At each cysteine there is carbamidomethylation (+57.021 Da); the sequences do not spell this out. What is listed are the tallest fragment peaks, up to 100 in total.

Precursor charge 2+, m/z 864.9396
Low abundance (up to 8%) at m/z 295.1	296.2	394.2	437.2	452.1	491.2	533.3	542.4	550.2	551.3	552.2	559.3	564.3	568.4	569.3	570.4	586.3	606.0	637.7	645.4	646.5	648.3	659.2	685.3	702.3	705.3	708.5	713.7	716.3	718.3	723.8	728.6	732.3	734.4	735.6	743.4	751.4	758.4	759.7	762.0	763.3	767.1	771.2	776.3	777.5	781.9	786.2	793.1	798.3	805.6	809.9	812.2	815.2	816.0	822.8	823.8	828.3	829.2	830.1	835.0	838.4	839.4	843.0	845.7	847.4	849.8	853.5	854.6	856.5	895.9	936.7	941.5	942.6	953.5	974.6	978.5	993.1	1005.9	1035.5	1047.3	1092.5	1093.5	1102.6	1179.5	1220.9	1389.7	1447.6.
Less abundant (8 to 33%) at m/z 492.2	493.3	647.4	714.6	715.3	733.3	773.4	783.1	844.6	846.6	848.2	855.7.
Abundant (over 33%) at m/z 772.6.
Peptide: ANPGPISGGMAPIYGAAGK (firm)
Modified residues: none; Monoisotopic mass: 1727.8665 Da; Precursor mass error: -1.1 ppm; Backbone bonds with an ion: 6 of 18; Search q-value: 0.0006; Measured neutral mass: 1727.865 Da; Residues the ladder does not order: A1-N2, P3-P5, M10-A11, P12-K19
Interpreted peaks: 437.2 is b5; 550.2 is b6; 715.3 is y16-H2O++ or y16-NH3++; 733.3 is b9-H2O; 751.4 is b9; 758.4 is y8-H2O; 772.6 is y17++; 776.3 is y8; 855.7 is precursor-H2O++; 953.5 is b11; 978.5 is y10; 1092.5 is y12; 1093.5 is y12 isotope; 1179.5 is y13

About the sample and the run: Proteolysis was carried out with trypsin. Ion dissociation was performed by CID. Fragment masses are of low resolution, good to about 0.5 m/z.